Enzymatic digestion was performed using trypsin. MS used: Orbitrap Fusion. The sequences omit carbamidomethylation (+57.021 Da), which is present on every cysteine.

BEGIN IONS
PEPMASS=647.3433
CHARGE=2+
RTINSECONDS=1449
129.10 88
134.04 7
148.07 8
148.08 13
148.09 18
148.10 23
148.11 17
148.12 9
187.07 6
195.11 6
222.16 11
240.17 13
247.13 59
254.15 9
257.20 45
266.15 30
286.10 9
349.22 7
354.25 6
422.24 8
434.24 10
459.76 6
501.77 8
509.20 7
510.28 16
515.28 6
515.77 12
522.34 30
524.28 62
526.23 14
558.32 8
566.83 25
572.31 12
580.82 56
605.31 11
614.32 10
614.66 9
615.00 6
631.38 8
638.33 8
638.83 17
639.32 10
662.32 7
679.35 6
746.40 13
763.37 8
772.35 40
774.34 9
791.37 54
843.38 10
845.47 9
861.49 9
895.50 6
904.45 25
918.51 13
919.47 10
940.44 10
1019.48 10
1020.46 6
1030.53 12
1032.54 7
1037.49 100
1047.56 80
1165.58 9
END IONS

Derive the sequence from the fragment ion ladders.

The precursor, m/z 647.3433 with charge state 2+, has neutral mass 1292.672 Da.

Stepping through the y ions from the C-terminus, beginning from water plus a proton (19.018):
y1 134.04: +115.02 = D
y2 247.13: +113.09 = L/I
y 772.35: +525.22 = an open gap
y 843.38: +71.03 = A
y 940.44: +97.06 = P
y 1037.49: +97.05 = P
y 1165.58: +128.09 = K
Difference between MH+ and the last y ion: 128.10 = K

Stepping through the b ions from the N-terminus, beginning from a proton (1.007):
b2 257.20: +256.19 = a mass that would fit K + K
b3 354.25: +97.05 = P
b5 522.34: +168.09 = a gap that may be A + P (this step gives no order)
b 861.49: +339.15 = an open gap
b 918.51: +57.02 = G
b 1047.56: +129.05 = E
From the end of the b ladder to the whole peptide (MH+, less water): 228.11 = a gap that may be D + L/I, or E + V, or M + P (this step gives no order)

Together the steps give KKPPA(339.15 Da)GELD, with each open stretch written as its mass. L is written for L/I.

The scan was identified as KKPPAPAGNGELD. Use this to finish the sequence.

339.15 Da is PAGN, whose residues add up to 339.154.
Calculated mass 1292.672 Da; observed 1292.672 Da.

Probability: 0.99
Marked peaks: y11 1037.49, b11 1047.56, b11^2+ 524.28, y2 247.13, b12^2+ 580.82, b2 257.20, y8 772.35, b5 522.34, internal-PPA 266.15, p-NH3^2+ 638.83, internal-PAGNGE 526.23, b10 918.51, b2-NH3 240.17, b11-NH3^2+ 515.77, b11-NH3 1030.53, b12-NH3^2+ 572.31, internal-PPAPA 434.24, y9 843.38, y10 940.44, y11-H2O 1019.48, y12 1165.58, b9 861.49, p-H2O^2+ 638.33, y1 134.04, b11-H2O^2+ 515.28, internal-GE 187.07, y11-NH3 1020.46, b3 354.25, internal-PP 195.11, b10^2+ 459.76